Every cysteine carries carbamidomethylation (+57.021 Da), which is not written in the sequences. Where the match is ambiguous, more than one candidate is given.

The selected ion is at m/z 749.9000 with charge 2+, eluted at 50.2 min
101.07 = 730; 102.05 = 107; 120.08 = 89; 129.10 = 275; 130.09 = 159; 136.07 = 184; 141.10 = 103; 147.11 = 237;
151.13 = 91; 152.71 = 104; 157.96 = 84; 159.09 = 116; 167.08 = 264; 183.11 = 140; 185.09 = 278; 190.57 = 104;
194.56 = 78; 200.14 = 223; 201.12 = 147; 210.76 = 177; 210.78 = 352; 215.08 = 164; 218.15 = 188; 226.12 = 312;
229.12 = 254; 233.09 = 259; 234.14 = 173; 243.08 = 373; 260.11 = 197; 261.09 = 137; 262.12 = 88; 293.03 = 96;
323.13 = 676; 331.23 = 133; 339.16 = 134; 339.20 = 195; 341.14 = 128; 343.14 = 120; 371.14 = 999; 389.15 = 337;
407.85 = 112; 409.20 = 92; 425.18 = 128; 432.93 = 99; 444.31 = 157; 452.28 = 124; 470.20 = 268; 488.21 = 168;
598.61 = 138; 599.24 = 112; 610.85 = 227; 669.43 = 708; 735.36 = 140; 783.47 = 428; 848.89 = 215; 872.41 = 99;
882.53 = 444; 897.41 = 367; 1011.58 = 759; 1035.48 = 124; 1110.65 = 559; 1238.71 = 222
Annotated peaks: 371.14 b3-H2O | 1011.58 y9 | 101.07 immonium Q | 669.43 y6 | 1110.65 y10 | 882.53 y8 | 783.47 y7 | 243.08 b2-H2O | 389.15 b3 | 226.12 int PQ | 129.10 y1-H2O | 470.20 b4-H2O | 233.09 a2 | 229.12 int VE | 147.11 y1 | 610.85 y11-H2O^2+ | 200.14 y2-H2O | 1238.71 y11 | 260.11 int MQ | 339.20 int PQL | 218.15 y2 | 488.21 b4 | 130.09 y1-NH3 | 444.31 y4 | 201.12 y2-NH3 | 261.09 b2 | 331.23 y3 | 452.28 int PQLL | 599.24 b5-H2O | 102.05 a1
Putative peptide: EMQVEVNPQLLAK, 0.99
Mods: none | Monoisotopic mass: 1497.7861 Da | Error: -0.4 ppm | Explained intensity: 64% | Cleavages seen: 10 of 12 | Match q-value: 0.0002 | Precursor neutral mass: 1497.785 Da | Stretches of unproven order: E1-M2, P8-Q9

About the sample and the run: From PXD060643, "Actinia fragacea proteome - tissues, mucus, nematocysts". Sample: Actinia fragacea. Conditions of this sample: extract: SDT buffer protein extract, trypsin digest. Protease: trypsin. Instrument: Q Exactive HF.